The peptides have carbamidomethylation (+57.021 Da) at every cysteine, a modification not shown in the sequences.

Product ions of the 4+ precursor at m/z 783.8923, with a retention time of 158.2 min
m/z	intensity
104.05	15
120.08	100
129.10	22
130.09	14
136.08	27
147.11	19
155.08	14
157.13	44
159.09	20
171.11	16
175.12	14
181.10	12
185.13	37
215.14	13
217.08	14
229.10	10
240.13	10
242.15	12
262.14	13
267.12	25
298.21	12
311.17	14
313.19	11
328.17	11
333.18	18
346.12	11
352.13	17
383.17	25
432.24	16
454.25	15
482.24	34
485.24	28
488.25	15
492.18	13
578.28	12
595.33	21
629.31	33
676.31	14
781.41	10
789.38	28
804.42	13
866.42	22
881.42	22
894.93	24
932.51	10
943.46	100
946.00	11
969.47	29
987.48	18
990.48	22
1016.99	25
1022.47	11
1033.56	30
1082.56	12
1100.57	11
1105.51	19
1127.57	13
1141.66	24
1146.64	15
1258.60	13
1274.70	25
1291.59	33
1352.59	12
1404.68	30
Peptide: not identified
Measured neutral mass: 3131.540 Da

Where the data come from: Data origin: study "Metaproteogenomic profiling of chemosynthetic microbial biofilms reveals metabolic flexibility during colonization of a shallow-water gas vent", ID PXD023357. Sample conditions: organism: microbial mat metagenome (Epsilon- and Gammaproteobacteria); material: filamentous microbial biofilm; setting: shallow-water marine gas vent, about 3 m depth; extract: total protein, Laemmli buffer and urea, in-gel trypsin digest; method: label-free nanoLC-MS/MS, C18, Q Exactive HF, data-dependent acquisition. The enzyme used for digestion was trypsin.